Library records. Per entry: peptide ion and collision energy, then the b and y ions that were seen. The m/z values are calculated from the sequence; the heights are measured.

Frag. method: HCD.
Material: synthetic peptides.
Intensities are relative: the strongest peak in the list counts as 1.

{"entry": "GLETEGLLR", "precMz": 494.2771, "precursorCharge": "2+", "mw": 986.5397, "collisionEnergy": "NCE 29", "moz": [171.113, 175.119, 288.203, 300.155, 344.703, 401.203, 401.287, 409.224, 458.309, 530.246, 587.351, 688.399, 817.441], "relInt": [0.61, 0.14, 0.23, 0.12, 0.02, 0.05, 0.05, 0.02, 0.63, 0.02, 0.40, 1.00, 0.97], "assignment": ["b2", "y1", "y2", "b3", "y6 2+", "b4", "y3", "y7 2+", "y4", "b5", "y5", "y6", "y7"]}

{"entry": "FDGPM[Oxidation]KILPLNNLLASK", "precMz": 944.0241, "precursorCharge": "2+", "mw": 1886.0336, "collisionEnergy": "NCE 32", "moz": [147.113, 234.145, 263.103, 305.182, 320.124, 418.266, 531.350, 564.212, 621.831, 645.393, 678.853, 692.307, 735.395, 759.436, 784.466, 805.391, 812.976, 827.455, 870.490, 872.520, 918.475, 969.573, 1082.657, 1128.612, 1195.741, 1242.655, 1323.836, 1356.698, 1469.782], "relInt": [0.20, 0.49, 0.04, 0.51, 0.04, 0.31, 0.07, 0.06, 0.07, 0.11, 0.36, 0.13, 0.21, 0.10, 0.06, 0.22, 0.22, 0.03, 0.03, 0.06, 0.45, 1.00, 0.67, 0.08, 0.32, 0.03, 0.09, 0.04, 0.05], "assignment": ["y1", "y2", "b2", "y3", "b3", "y4", "y5", "b5", "b11 2+", "y6", "b12 2+", "b6", "b13 2+", "y7", "y14 2+", "b7", "y15 2+", "b15 2+", "y16 2+", "y8", "b8", "y9", "y10", "b10", "y11", "b11", "y12", "b12", "b13"]}

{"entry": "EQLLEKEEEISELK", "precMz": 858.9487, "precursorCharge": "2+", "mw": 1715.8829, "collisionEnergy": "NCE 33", "moz": [147.113, 258.108, 260.197, 371.193, 389.239, 476.271, 484.277, 552.793, 564.775, 589.356, 613.319, 617.314, 621.317, 664.833, 673.856, 718.398, 730.398, 794.427, 847.441, 870.457, 976.483, 999.499, 1104.578, 1128.542, 1233.621, 1241.626, 1328.658, 1346.705, 1457.701, 1459.789, 1570.785], "relInt": [0.40, 1.00, 0.53, 0.53, 0.10, 0.38, 0.10, 0.05, 0.03, 0.16, 0.09, 0.05, 0.01, 0.02, 0.08, 0.10, 0.19, 0.06, 0.18, 0.07, 0.31, 0.05, 0.35, 0.12, 0.39, 0.05, 0.05, 0.28, 0.04, 0.12, 0.01], "assignment": ["y1", "b2", "y2", "b3", "y3", "y4", "b4", "y9 2+", "b9 2+", "y5", "b5", "y10 2+", "b10 2+", "b11 2+", "y11 2+", "y6", "y12 2+", "y13 2+", "y7", "b7", "y8", "b8", "y9", "b9", "y10", "b10", "b11", "y11", "b12", "y12", "b13"]}

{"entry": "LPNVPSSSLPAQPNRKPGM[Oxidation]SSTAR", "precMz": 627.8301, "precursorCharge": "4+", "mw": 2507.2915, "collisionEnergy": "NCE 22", "moz": [424.255, 538.611, 659.338, 695.688, 807.412], "relInt": [0.27, 0.07, 0.13, 1.00, 0.07], "assignment": ["b4", "y15 3+", "y12 2+", "y20 3+", "y15 2+"]}

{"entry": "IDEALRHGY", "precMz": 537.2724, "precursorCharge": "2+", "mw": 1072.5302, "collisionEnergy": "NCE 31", "moz": [182.081, 229.118, 239.103, 323.177, 358.161, 358.696, 376.162, 418.225, 423.217, 429.198, 446.735, 480.730, 532.263, 542.282, 645.347, 698.383, 716.384, 835.442, 845.426, 960.453], "relInt": [0.29, 0.58, 0.22, 0.02, 0.21, 0.12, 0.22, 0.16, 0.54, 0.11, 0.26, 0.80, 0.28, 0.02, 0.38, 0.18, 0.52, 0.11, 0.72, 1.00], "assignment": ["y1", "b2", "y2", "y5 2+", "b3", "y6 2+", "y3", "b7 2+", "y7 2+", "b4", "b8 2+", "y8 2+", "y4", "b5", "y5", "b6", "y6", "b7", "y7", "y8"]}

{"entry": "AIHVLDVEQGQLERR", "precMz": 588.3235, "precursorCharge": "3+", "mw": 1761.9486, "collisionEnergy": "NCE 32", "moz": [166.114, 175.119, 322.187, 331.220, 421.256, 443.746, 508.268, 557.802, 615.315, 649.367, 671.857, 721.392, 789.921], "relInt": [0.09, 0.05, 0.33, 0.05, 0.09, 0.11, 0.02, 0.33, 0.16, 0.03, 1.00, 0.91, 0.40], "assignment": ["y2 2+", "y1", "b3", "y2", "b4", "y7 2+", "y8 2+", "y9 2+", "y10 2+", "b6", "y11 2+", "y12 2+", "y13 2+"]}

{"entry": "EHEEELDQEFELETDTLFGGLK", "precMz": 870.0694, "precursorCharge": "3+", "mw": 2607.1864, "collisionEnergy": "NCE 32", "moz": [147.113, 260.197, 267.109, 317.218, 374.240, 396.151, 441.677, 521.308, 525.194, 570.228, 634.392, 654.237, 735.440, 767.321, 882.348, 951.515, 1010.406, 1080.557, 1139.449, 1193.641, 1322.684, 1415.560], "relInt": [0.48, 0.15, 0.67, 0.22, 0.89, 0.48, 0.33, 1.00, 0.33, 0.19, 0.30, 0.81, 0.59, 0.67, 0.89, 0.30, 0.78, 0.37, 0.93, 0.33, 0.19, 0.22], "assignment": ["y1", "y2", "b2", "y3", "y4", "b3", "b7 2+", "y5", "b4", "b9 2+", "y6", "b5", "y7", "b6", "b7", "y9", "b8", "y10", "b9", "y11", "y12", "b11"]}

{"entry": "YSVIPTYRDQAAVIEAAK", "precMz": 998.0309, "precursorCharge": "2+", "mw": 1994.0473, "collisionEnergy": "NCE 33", "moz": [147.113, 218.150, 251.103, 289.187, 350.171, 418.230, 463.255, 531.314, 683.344, 732.878, 766.907, 789.420, 823.449, 853.941, 900.515, 916.499, 1095.547, 1294.643, 1365.680, 1464.748, 1532.807, 1577.832, 1706.875], "relInt": [0.44, 0.69, 0.44, 0.81, 0.88, 0.81, 0.31, 0.44, 0.50, 0.31, 0.69, 0.06, 0.25, 0.12, 0.06, 0.12, 0.25, 0.12, 0.31, 0.50, 1.00, 0.31, 0.06], "assignment": ["y1", "y2", "b2", "y3", "b3", "y4", "b4", "y5", "b12 2+", "b13 2+", "y14 2+", "b14 2+", "y15 2+", "b15 2+", "y9", "y17 2+", "b9", "b11", "b12", "b13", "y14", "b14", "b15"]}

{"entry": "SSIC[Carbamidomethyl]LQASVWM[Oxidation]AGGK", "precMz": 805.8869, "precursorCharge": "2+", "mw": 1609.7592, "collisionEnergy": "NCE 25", "moz": [175.071, 204.134, 261.156, 288.155, 332.193, 448.186, 479.228, 561.270, 662.313, 665.308, 689.329, 718.855, 760.366, 764.376, 847.398, 851.408, 922.445, 946.466, 1050.504, 1132.546, 1163.588, 1279.581, 1323.618, 1350.618], "relInt": [0.02, 0.06, 0.18, 0.09, 0.19, 0.28, 0.18, 0.16, 0.26, 0.48, 0.09, 0.13, 0.17, 0.20, 0.04, 0.84, 1.00, 0.01, 0.82, 0.02, 0.46, 0.03, 0.35, 0.01], "assignment": ["b2", "y2", "y3", "b3", "y4", "b4", "y5", "b5", "y12 2+", "y6", "b6", "y13 2+", "b7", "y7", "b8", "y8", "y9", "b9", "y10", "b10", "y11", "b11", "y12", "b12"]}